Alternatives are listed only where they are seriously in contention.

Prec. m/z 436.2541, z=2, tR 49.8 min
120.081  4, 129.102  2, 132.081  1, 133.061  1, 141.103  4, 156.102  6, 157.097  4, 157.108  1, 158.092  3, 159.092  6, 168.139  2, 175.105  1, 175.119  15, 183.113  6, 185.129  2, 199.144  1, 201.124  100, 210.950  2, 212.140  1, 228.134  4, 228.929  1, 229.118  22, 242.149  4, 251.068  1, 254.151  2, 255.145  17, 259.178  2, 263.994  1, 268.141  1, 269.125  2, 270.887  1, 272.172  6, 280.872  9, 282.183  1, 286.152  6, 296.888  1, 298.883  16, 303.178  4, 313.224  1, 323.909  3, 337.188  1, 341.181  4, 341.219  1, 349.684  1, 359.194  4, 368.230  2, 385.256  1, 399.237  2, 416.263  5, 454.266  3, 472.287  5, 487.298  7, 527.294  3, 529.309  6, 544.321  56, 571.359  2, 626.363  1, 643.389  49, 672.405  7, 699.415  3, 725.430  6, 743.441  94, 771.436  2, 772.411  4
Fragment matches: 175.119 y1 +R, 303.178 y2 +Q, 416.263 y3 +L, 487.298 y4 +A, 544.321 y5 +G, 643.389 y6 +V, 229.118 b2 +DI, 157.108 y1-H2O, 158.092 y1-NH3, 286.152 y2-NH3, 399.237 y3-NH3, 527.294 y5-NH3, 626.363 y6-NH3, 201.124 a2, 129.102 int VG-CO, 157.097 int VG, 185.129 int AL, 228.134 int VGA, 242.149 int LQ, 341.219 int IVGA
Best candidate: DIVGALQR
How sure: 99%
Elemental formula: C37H66N12O12 | Theoretical neutral mass: 870.4923 Da | Mass error: +1.5 ppm | Explained intensity: 54% | Bond coverage: 6 of 7 | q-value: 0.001 | Source protein: ubiquitinyl hydrolase 1 (PTSG_12872, F2UMB7)

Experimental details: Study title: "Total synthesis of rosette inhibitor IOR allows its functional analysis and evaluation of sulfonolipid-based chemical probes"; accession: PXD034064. Enzyme: trypsin.